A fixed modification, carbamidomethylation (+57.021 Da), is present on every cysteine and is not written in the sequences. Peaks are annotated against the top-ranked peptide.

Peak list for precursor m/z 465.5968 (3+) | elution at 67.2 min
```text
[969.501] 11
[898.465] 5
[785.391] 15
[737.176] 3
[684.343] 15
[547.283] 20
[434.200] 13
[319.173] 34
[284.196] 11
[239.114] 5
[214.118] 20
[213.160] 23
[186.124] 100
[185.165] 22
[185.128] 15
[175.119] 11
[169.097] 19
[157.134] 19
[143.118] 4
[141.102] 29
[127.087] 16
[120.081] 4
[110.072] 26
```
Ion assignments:
110.072: imm(H)
157.134: int(LA-CO)
175.119: y1
185.128: int(LA)
185.165: int(VL-CO)
186.124: a2
213.160: int(VL)
214.118: b2
239.114: int(TH)
284.196: int(VLA)
319.173: y3
434.200: y4
547.283: y5
684.343: y6
785.391: y7
898.465: y8
969.501: y9
Putative peptide: NVVLALTHLDGSR
Posterior probability: 99%
Mods: none
Formula: C60H103N19O19
Monoisotopic mass: 1393.7678 Da
Intensity explained: 83%
Backbone bonds with an ion: 9 of 12

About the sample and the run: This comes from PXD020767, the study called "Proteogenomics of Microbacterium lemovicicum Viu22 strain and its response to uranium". The sample is from Microbacterium sp. LEw-1055. Digestion: trypsin. The instrument in this experiment was Q Exactive HF.